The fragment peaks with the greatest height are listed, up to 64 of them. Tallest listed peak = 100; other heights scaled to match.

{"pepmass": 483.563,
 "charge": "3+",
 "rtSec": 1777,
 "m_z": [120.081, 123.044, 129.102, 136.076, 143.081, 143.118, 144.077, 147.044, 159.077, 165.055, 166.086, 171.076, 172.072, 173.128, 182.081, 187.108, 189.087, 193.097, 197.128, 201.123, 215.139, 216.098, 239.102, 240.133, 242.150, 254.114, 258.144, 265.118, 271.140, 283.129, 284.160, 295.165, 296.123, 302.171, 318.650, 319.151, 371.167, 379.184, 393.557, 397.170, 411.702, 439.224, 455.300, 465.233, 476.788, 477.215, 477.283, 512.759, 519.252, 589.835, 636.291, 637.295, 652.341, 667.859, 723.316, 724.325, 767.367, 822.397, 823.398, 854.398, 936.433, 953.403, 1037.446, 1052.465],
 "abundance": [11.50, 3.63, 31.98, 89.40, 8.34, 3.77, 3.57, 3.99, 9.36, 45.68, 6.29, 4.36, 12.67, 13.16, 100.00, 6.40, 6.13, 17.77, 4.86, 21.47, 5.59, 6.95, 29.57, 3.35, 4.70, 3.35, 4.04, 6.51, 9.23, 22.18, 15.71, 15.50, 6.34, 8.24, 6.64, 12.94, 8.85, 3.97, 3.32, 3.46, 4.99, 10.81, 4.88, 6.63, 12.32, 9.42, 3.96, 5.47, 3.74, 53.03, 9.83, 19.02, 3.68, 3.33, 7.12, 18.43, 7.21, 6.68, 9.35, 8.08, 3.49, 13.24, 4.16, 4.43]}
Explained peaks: 182.081 is y1 +Y; 239.102 is y2 +G; 296.123 is y3 +G; 397.170 is y4 +T; 822.397 is b7; 411.702 is b7^2; 216.098 is int(TGG); 240.133 is int(VTG-H2O); 258.144 is int(VTG); 136.076 is immonium Y
Suggested sequence: KAKYESDMVTGGY (very high)
PTMs: none | Elemental formula: C63H97N15O22S | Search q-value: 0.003 | Source protein: Leucine-rich PPR motif-containing protein, mitochondrial (LRPPRC, P42704) | Residues the ladder does not order: K1-D7, M8-V9

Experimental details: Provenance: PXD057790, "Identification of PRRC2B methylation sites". The material is from Homo sapiens. Conditions of this sample: strain: HEK 293T; extract: chymotrypsin digest. Cleaved with chymotrypsin. The instrument in this experiment was Q Exactive; ions were fragmented by HCD.